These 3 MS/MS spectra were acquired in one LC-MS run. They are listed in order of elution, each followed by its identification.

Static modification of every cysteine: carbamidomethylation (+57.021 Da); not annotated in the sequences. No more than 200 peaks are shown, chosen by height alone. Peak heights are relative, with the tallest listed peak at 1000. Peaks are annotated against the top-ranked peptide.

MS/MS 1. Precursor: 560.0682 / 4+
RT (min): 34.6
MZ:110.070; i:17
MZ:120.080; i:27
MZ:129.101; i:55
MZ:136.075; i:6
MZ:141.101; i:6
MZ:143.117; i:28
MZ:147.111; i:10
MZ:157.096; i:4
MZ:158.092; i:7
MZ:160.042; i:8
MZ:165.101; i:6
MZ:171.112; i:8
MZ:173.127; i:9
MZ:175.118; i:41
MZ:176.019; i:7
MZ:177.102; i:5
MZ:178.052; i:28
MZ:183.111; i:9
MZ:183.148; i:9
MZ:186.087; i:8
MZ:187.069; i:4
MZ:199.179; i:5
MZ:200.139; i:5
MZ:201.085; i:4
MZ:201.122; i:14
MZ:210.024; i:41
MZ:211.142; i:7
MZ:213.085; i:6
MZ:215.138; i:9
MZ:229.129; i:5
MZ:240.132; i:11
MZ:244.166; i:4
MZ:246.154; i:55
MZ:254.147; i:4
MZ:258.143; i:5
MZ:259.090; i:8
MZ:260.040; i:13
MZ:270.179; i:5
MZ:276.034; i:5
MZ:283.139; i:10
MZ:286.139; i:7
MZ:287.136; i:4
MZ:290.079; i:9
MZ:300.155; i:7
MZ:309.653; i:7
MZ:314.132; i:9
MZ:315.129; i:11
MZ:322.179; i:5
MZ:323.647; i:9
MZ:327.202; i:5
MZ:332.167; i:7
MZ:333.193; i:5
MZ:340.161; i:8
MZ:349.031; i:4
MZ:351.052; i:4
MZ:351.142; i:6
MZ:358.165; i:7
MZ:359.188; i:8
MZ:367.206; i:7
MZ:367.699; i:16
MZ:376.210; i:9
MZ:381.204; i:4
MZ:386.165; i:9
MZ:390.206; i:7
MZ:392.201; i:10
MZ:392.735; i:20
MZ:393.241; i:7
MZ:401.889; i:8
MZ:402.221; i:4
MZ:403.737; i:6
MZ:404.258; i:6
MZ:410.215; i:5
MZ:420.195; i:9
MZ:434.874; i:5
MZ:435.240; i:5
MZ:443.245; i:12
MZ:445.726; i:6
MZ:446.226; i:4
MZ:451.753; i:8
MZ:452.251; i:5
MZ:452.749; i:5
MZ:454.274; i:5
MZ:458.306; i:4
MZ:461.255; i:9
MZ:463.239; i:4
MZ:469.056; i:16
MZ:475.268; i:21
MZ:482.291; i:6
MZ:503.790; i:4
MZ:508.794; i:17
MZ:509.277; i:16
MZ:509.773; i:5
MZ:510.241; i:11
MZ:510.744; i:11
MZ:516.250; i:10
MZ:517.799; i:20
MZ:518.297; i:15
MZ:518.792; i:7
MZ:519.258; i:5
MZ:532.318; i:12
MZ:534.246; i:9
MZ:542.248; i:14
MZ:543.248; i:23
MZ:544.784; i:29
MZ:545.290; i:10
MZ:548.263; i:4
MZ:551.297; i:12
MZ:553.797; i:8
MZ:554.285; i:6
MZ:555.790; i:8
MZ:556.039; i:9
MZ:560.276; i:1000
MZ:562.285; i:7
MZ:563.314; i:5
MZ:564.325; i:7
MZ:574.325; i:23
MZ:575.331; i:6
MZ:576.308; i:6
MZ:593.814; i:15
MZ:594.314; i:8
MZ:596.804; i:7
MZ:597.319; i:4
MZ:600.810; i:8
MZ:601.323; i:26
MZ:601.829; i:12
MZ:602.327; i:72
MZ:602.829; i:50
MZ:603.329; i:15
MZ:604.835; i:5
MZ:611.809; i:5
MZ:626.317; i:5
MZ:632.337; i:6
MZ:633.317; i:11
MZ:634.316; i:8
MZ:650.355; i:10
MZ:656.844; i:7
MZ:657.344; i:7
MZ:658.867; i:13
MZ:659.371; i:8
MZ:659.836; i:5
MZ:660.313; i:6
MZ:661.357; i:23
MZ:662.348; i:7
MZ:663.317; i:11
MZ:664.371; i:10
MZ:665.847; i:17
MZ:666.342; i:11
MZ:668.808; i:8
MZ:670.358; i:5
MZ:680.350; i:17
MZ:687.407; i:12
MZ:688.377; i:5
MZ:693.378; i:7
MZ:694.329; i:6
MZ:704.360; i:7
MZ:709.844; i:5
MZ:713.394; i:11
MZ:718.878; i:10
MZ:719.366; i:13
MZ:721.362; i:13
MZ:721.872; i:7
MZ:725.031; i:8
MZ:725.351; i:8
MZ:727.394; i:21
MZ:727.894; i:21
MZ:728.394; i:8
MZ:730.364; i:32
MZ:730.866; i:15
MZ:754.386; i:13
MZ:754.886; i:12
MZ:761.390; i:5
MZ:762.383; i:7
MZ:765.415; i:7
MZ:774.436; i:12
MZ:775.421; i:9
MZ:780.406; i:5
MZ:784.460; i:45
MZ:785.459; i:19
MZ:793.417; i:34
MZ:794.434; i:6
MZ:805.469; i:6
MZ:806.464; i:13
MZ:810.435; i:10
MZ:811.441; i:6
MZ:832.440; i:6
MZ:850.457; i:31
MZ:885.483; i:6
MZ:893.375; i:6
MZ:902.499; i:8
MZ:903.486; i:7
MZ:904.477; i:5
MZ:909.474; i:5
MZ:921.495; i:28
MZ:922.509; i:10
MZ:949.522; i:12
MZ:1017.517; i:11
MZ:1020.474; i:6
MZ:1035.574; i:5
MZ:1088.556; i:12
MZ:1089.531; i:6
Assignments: 110.070 is imm H | 158.092 is y1-17 | 175.118 is y1 | 183.111 is a2 | 283.139 is int(PAN) | 359.188 is int(TEK) | 367.206 is b3 | 392.735 is y7^2 | 401.889 is y11^3 | 402.221 is y11^3 M+1 | 420.195 is int(PANH) | 454.274 is int(RPVT) | 461.255 is b8^2 | 482.291 is int(PLLTG) | 508.794 is b9-18^2 | 509.277 is y9-18^2 | 517.799 is b9^2 | 518.297 is b9^2 M+1 | 553.797 is y10^2 | 574.325 is y5 | 575.331 is y5 M+1 | 593.814 is y11-17^2 | 594.314 is y11-17^2 M+1 | 602.327 is y11^2 | 602.829 is y11^2 M+1 | 603.329 is y11^2 M+2 | 650.355 is b12-17^2 | 658.867 is b12^2 | 659.371 is b12^2 M+1 | 664.371 is b6 | 687.407 is y6 | 688.377 is b19^3 | 718.878 is b13-17^2 | 727.394 is b13^2 | 727.894 is b13^2 M+1 | 728.394 is b13^2 M+2 | 765.415 is a7 | 784.460 is y7 | 785.459 is y7 M+1 | 793.417 is b7 | 903.486 is b8-18 | 904.477 is b8-17 | 921.495 is b8 | 1035.574 is y9
Candidates, best first:
1. (pyro)-QVRPVTEKLPANHPLLTGQR - 0.99
Mass error: -0.2 ppm
Share of listed intensity explained: 22%
Bonds covered: 12 of 19
Species: Mus musculus
Measured neutral mass: 2236.244 Da
Probably mixed in: QKHSQAVEELADQLEQTKR [z=4] - 404.258 is y3 | 532.318 is y4 | 661.357 is y5 | 774.436 is y6 | 902.499 is y7 | 1088.556 is y9

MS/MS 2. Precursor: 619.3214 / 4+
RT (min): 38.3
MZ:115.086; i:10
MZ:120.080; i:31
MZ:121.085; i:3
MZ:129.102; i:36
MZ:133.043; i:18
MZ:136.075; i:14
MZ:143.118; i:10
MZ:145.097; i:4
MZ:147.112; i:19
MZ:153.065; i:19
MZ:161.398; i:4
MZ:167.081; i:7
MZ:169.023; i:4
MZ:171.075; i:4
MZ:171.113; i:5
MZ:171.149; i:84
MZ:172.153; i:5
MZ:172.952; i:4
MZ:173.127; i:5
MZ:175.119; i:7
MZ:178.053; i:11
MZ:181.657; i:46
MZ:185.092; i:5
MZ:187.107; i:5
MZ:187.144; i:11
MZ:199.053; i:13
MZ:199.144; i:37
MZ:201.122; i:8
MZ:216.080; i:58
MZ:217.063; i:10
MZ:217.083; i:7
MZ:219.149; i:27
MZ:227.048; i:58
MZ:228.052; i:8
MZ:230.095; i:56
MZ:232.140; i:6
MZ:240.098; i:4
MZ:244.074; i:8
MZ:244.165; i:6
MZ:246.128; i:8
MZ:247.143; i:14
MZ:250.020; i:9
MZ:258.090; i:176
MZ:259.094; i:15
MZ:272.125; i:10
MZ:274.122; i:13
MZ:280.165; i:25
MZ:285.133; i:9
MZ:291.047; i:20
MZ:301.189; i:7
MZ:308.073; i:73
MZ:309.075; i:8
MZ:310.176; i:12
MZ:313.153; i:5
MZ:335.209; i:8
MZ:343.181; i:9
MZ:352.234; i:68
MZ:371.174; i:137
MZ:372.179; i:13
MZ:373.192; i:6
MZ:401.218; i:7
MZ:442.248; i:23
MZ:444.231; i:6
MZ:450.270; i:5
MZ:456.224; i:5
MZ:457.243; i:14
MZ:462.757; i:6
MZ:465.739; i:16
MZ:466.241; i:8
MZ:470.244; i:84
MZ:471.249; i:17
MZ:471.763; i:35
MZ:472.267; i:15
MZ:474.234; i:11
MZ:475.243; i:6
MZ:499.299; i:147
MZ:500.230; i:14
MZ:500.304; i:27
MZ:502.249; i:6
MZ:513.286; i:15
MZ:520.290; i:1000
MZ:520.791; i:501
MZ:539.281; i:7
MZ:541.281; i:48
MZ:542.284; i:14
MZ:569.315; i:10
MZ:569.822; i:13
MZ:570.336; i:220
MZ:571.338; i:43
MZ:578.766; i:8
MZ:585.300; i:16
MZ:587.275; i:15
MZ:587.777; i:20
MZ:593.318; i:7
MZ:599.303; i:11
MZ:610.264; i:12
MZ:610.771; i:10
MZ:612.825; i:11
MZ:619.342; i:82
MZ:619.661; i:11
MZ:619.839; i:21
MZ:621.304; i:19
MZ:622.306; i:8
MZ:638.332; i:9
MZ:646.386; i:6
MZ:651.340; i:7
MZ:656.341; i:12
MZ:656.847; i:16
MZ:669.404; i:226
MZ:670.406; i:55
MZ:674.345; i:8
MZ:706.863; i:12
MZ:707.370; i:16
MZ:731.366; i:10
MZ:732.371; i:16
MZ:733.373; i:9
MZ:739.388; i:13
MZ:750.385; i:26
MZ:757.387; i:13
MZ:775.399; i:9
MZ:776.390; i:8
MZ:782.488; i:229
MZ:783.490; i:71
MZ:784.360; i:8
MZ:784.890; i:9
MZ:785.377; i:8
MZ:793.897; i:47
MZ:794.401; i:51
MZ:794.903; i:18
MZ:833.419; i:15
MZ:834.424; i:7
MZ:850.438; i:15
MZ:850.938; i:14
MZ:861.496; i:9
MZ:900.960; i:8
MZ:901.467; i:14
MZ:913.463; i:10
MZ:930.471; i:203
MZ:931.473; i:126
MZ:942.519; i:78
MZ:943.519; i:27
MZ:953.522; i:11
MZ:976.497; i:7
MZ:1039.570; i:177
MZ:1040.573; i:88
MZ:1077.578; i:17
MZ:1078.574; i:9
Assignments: 120.080 is imm F | 121.085 is imm F M+1 | 129.102 is y1-18 | 147.112 is y1 | 219.149 is a2 | 247.143 is b2 | 401.218 is b4-18 | 585.300 is b6-18 | 612.825 is y10^2 | 656.341 is y11^2 | 656.847 is y11^2 M+1 | 674.345 is b7 | 706.863 is y12^2 | 707.370 is y12^2 M+1 | 750.385 is y13^2 | 757.387 is b8-18 | 775.399 is b8 | 784.890 is y14-18^2 | 785.377 is y14-17^2 | 793.897 is y14^2 | 794.401 is y14^2 M+1 | 794.903 is y14^2 M+2 | 850.438 is y15^2 | 850.938 is y15^2 M+1 | 861.496 is y7 | 900.960 is y16^2 | 901.467 is y16^2 M+1 | 976.497 is y18-17^2 | 1077.578 is y9 | 1078.574 is y9 M+1
Candidates, best first:
1. VFTASPATISSTSFSEDTLKKEK - 0.90
Mass error: -0.9 ppm
Share of listed intensity explained: 9%
Bonds covered: 11 of 22
Species: Mus musculus
Measured neutral mass: 2473.256 Da
Probably mixed in: VVPCLVAPVAGR [z=2] - 175.119 is y1 | 199.144 is b2 | 232.140 is y2 | 456.224 is b4 | 499.299 is y5 | 570.336 is y6 | 669.404 is y7 | 782.488 is y8 | 942.519 is y9 | 1039.570 is y10

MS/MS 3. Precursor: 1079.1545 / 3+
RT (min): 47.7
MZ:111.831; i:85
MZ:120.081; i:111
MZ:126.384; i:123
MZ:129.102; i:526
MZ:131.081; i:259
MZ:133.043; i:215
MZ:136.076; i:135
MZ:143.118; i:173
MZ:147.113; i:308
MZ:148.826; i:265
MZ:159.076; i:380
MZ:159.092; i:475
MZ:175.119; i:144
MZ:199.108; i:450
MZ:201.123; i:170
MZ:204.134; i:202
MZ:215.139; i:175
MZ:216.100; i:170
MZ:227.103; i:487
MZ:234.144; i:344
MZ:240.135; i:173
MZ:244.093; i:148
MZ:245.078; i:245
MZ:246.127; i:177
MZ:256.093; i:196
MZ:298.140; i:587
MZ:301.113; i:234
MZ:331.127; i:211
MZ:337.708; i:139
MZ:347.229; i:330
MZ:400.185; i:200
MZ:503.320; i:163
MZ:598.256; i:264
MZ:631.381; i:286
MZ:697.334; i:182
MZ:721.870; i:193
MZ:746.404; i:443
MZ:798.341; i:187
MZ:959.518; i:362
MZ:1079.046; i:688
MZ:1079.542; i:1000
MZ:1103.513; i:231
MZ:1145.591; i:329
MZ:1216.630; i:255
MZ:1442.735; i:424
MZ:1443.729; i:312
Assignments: 129.102 is y1-18 | 131.081 is a2 | 133.043 is imm C(cam) | 147.113 is y1 | 159.076 is b2 | 159.092 is imm W | 199.108 is int(TP) | 201.123 is int(IS) | 215.139 is y4-17^2 | 216.100 is b3 | 227.103 is int(PE) | 234.144 is y2 | 244.093 is int(DQ) | 245.078 is int(ED) | 298.140 is int(PEA) | 301.113 is int(DQG) | 331.127 is b4 | 347.229 is y3 | 400.185 is int(VDQG) | 503.320 is y5 | 631.381 is y6 | 697.334 is int(PEAWNV) | 721.870 is y13^2 | 746.404 is y7 | 959.518 is y9 | 1145.591 is y10 | 1216.630 is y11 | 1442.735 is y13 | 1443.729 is y13 M+1
Candidates, best first:
1. SAGDGTDWEKEDQCLTPEAWNVDQGVISK - 0.90
Mass error: +0.2 ppm
Share of listed intensity explained: 67%
Bonds covered: 13 of 28
Species: Mus musculus
Measured neutral mass: 3234.442 Da

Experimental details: The sample was taken from Mus musculus. Recorded for this sample: material: keratinocytes; genotype: Cre-inducible TurboID-MAP3K1 transgenic. The protease used was trypsin. Spectra from Orbitrap Eclipse, fragmentation method HCD.